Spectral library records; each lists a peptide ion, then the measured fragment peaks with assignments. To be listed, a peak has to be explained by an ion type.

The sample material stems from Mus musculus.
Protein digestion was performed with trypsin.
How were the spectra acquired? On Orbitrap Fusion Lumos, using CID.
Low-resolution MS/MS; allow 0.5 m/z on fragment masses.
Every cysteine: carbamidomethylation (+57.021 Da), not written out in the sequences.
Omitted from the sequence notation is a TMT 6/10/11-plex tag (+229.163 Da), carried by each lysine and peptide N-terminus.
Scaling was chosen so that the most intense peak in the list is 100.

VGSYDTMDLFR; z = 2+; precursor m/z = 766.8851
301.2 7 a1
329.2 9 b1
386.3 4 b2
435.2 66 y3
445.3 4 a3
473.2 7 b3
550.2 6 y4
681.2 3 y5
733.2 7 b5-H2O
751.4 95 b5
757.9 36 precursor-H2O++
782.4 65 y6
783.3 7 y6 isotope
852.2 9 b6
1060.4 8 y8
1098.4 100 b8
1147.4 4 y9
1204.5 39 y10
1205.6 4 y10 isotope
1211.5 19 b9
1358.7 14 b10
Est. probability: 0.99

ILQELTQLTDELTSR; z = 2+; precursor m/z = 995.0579
315.2 13 a1
343.2 38 b1
456.3 42 b2
457.3 11 b2 isotope
476.4 16 y4
584.3 39 b3
585.3 19 b3 isotope
587.2 15 y5-H2O
605.2 100 y5
606.4 50 y5 isotope
685.4 16 a4
713.3 62 b4
720.2 10 y6
821.3 25 y7
826.4 36 b5
909.4 10 b6-H2O
927.6 34 b6
928.5 23 b6 isotope
934.3 13 y8
1055.6 24 b7
1062.4 13 y9
1163.5 33 y10
1168.6 22 b8
1276.6 21 y11
1367.8 8 b10-NH3
1384.7 32 b10
1388.6 13 y12-NH3
1405.7 26 y12
1513.8 12 b11
1516.8 23 y13-NH3
1517.8 24 y13-NH3 isotope
1533.7 14 y13
1629.8 11 y14-NH3
1647.1 33 y14
1814.9 7 b14
Est. probability: 0.99

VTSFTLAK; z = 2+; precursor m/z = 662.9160
301.2 14 a1
329.3 30 b1
376.3 33 y1
430.3 17 b2
447.3 43 y2
517.2 23 b3
518.2 7 b3 isotope
560.3 23 y3
653.9 89 precursor-H2O++
765.4 26 b5
808.4 23 y5
877.4 4 y6-H2O
878.4 26 b6
895.4 30 y6
949.5 30 b7
996.5 100 y7
997.5 9 y7 isotope
Est. probability: 0.99

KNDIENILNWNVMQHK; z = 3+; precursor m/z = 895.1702
376.3 36 y1
408.7 43 b3++
493.2 12 y6++
513.3 49 y2
514.1 12 y2 isotope
586.9 93 b6++
623.4 9 y3-H2O or y13+++
624.3 18 y3-NH3
641.2 17 y3
643.3 86 y8++ or b7++
690.9 8 b8-H2O++ or y9-H2O++
699.9 69 y9++ or b8++
701.5 7 b2
772.5 91 y4
813.3 11 y11++
816.4 22 b3
849.9 51 b10++
907.0 49 b11++
934.4 17 y13++
956.6 100 b12++
985.4 42 y6
986.3 8 y6 isotope
1030.7 16 a5
1058.5 14 b5
1086.0 32 b14++
1146.1 13 b15-NH3++ or b15-H2O++
1171.5 23 y7
1172.4 21 y7 isotope
1285.7 42 y8 or b7
1398.9 37 b8 or y9
1512.9 13 b9
1699.0 9 b10
Est. probability: 0.99